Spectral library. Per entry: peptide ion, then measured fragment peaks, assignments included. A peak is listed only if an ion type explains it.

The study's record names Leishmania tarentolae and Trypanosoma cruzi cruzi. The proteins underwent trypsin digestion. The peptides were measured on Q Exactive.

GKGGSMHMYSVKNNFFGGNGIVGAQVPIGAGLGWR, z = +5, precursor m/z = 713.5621
    257.12:5 internal GAQ
    268.17:2 internal PIG
    328.15:2 b7^2+
    356.19:7 internal VGAQ
    418.22:3 y3
    463.76:20 y9^2+
    588.32:4 y5
    633.96:2 b18^3+
    655.30:2 b7
    659.36:2 y6
    671.97:4 b19^3+
    690.98:23 b20^3+
    716.38:28 y7
    728.67:3 b21^3+
    729.01:4 b21^3+ isotope
    786.34:2 b8
    819.88:2 b15^2+
    829.46:9 y8
    909.50:3 y9-NH3
    926.52:100 y9
    949.40:2 b9
    1025.59:6 y10
    1027.46:4 b20-NH3^2+
    1035.97:27 b20^2+
    1083.99:5 b21-NH3^2+
    1092.51:11 b21^2+
    1093.01:21 b21^2+ isotope
    1135.50:2 b11
    1142.03:3 b22^2+
    1142.54:5 b22^2+ isotope
    1153.65:2 y11
    1170.55:4 b23^2+
    1206.06:3 b24^2+
    1270.11:2 b25^2+
Certainty: high

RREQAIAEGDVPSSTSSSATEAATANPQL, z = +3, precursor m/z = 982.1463
    226.12:41 internal PQ
    242.15:5 y2-H2O
    243.13:5 y2-NH3
    244.13:3 internal AAT
    260.16:5 y2
    339.20:2 y3-H2O
    340.19:14 y3-NH3
    357.21:60 y3
    377.72:2 b6^2+
    413.24:2 b7^2+
    471.25:6 y4
    477.76:3 b8^2+
    563.78:25 b10^2+
    613.32:18 b11^2+
    842.92:2 b16^2+
    921.43:2 b18-NH3^2+
    954.51:3 b8
    965.46:4 b19^2+
    1006.98:2 b20-H2O^2+
    1015.99:4 b20^2+
    1080.51:15 b21^2+
    1116.03:8 b22^2+
    1126.56:13 b10
    1151.55:14 b23^2+
    1193.06:6 b24-H2O^2+
    1202.07:6 b24^2+
    1208.59:3 b11-NH3
    1228.58:4 b25-H2O^2+
    1237.60:21 b25^2+
    1285.61:5 b26-H2O^2+
    1286.10:10 b26-NH3^2+
    1294.62:100 b26^2+
Certainty: high

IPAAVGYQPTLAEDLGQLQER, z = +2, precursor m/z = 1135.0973
    169.10:10 internal PA
    175.12:9 y1
    211.15:10 b2
    240.13:31 internal PAA
    339.20:28 internal PAAV
    353.22:25 b4
    396.22:9 internal PAAVG
    452.29:17 b5
    730.38:12 y6
    800.43:28 b8
    843.46:17 y7
    1087.55:11 y9
    1158.58:17 y10
    1469.76:100 y13
    1597.84:15 y14
    1760.88:11 y15
    1817.91:38 y16
    1917.00:14 y17
Certainty: high